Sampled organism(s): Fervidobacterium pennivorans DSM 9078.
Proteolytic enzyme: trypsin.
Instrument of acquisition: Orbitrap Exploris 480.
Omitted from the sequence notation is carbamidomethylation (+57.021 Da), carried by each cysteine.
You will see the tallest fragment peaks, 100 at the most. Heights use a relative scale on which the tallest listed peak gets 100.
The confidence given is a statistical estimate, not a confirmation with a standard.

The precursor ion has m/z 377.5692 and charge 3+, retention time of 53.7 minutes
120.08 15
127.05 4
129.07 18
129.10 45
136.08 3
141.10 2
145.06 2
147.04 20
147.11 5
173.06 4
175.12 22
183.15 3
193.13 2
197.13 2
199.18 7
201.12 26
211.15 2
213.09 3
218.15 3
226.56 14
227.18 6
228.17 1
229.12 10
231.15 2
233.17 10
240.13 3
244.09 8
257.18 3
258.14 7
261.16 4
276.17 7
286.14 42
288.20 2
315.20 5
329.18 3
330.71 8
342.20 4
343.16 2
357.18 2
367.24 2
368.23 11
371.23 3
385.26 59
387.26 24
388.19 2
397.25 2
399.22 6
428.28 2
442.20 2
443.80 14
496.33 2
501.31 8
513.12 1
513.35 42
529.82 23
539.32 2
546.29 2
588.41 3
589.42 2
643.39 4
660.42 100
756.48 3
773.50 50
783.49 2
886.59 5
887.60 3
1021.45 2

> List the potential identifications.
IIVYEKPLR, firm, 98%

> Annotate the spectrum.
Imm-Y 136.08 | y1 175.12 | y3^2 193.13 | a2 199.18 | b2 227.18 | y4^2 257.18 | y2 288.20 | y3-17 368.23 | y3 385.26 | y4-17 496.33 | y4 513.35

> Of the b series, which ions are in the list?
b2.

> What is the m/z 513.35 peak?
mz=513.35; ion=y4; description=the last 4 residues (KPLR), charge 1+